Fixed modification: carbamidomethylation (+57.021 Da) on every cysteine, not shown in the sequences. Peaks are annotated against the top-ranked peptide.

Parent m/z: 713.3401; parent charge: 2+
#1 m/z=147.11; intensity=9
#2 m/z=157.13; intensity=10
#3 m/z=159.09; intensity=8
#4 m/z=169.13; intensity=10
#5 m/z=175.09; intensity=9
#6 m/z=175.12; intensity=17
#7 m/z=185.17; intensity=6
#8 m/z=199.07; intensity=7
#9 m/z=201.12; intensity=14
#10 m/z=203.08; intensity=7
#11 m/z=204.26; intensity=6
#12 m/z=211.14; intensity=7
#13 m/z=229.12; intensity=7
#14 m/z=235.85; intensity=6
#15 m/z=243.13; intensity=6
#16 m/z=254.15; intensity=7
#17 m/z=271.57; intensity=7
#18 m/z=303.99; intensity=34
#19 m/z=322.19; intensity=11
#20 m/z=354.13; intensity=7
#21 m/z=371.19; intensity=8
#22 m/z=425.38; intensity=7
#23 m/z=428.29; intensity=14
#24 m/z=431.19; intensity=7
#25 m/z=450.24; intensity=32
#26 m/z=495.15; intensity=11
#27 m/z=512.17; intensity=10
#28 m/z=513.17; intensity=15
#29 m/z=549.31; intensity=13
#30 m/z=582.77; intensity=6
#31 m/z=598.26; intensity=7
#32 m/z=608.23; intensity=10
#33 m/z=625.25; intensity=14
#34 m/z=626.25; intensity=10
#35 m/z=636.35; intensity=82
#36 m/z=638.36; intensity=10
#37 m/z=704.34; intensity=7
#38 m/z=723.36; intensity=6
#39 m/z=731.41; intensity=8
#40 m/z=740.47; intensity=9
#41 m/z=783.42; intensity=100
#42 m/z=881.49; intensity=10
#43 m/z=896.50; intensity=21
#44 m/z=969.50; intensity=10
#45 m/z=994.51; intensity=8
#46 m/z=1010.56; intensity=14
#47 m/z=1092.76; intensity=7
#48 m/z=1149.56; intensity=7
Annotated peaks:
ion	m/z
y1 +R	175.12
y2 +F	322.19
y3 +Q	450.24
y4 +V	549.31
y5 +S	636.35
y6 +F	783.42
y7 +L	896.50
b5-H2O	512.17
b5-NH3	513.17
b6-H2O	625.25
b6-NH3	626.25
prec-H2O^2	704.34
Match: EDGNNLFSVQFR - 99%
Molecular formula: C62H92N18O21
Error: -2.0 ppm
Backbone bonds with an ion: 7 of 11
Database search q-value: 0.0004
Source protein: Pitrilysin metalloproteinase 1 (PITRM1, F1MFA3)
Organism: Bos taurus
Neutral mass: 1424.666 Da
Residues whose order the peaks leave open: E1-N5

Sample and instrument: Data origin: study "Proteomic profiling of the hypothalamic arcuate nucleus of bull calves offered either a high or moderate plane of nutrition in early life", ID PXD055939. Sampled organism(s): Bos taurus. Conditions of this sample: material: hypothalamic arcuate nucleus. Cleaved with trypsin. Mass spectrometer Q Exactive HF, fragmentation HCD.